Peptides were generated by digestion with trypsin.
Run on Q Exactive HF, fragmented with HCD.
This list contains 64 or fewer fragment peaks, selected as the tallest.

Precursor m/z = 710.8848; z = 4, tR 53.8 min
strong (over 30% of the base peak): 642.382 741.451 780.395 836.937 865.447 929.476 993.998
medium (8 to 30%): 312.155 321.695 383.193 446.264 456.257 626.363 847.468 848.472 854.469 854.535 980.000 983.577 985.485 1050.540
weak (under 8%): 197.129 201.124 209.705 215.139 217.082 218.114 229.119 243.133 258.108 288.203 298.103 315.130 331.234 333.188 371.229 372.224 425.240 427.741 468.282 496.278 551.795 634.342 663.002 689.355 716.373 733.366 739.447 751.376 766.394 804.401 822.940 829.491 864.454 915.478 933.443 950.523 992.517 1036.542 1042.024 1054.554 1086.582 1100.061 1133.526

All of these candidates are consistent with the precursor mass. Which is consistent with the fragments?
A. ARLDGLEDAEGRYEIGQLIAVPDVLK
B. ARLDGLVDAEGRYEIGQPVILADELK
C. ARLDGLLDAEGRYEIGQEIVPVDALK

C.

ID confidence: 99%
Explained peaks:
  197.13 int VP
  201.12 int LD-CO
  215.14 int EI-CO
  229.12 int LD
  243.13 int EI
  258.11 int QE
  312.16 int PVD
  315.13 int GQE
  321.70 y6++
  331.23 y3
  371.23 y7++
  383.19 int PVDA
  427.74 b8++
  446.26 y4
  456.26 b4
  496.28 int PVDAL
  626.36 b6
  634.34 b12++
  642.38 y6
  663.00 b18+++
  739.45 b7
  741.45 y7
  780.40 b14++
  836.94 b15++
  854.47 b8
  854.54 y8
  865.45 b16++
  929.48 b17++
  983.58 y9
  985.49 b18-NH3++
  994.00 b18++
  1036.54 b10-H2O
  1042.02 b19-NH3++
  1050.54 b19++
  1054.55 b10